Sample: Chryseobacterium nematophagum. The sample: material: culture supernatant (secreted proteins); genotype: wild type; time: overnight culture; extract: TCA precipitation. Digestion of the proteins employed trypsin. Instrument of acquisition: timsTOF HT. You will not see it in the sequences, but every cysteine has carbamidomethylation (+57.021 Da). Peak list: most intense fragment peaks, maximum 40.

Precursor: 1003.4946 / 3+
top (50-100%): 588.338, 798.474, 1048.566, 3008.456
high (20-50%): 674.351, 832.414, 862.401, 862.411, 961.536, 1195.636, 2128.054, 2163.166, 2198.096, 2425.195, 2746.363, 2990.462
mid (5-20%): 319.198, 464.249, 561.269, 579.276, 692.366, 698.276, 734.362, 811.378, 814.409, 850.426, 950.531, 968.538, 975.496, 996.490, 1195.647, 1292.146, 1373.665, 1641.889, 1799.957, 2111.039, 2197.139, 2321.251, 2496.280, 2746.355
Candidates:
  FDYSANIADEVIKYTTTTIWENNATK	0.90
Modifications: none; Molecular formula: C135H202N32O46; Precursor error: +5.6 ppm; Explained intensity: 26%; Cleavages seen: 9 of 25; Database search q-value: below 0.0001
Explained peaks: precursor at 3008.456 | y19 at 2198.096 | y7 at 862.401 | y21 at 2425.195 | b7 at 811.378 | b6 at 698.276 | y22 at 2496.280 | y24²⁺ at 1373.665 | y24 at 2746.355 | y3 at 319.198 | y23²⁺ at 1292.146 | y8 at 975.496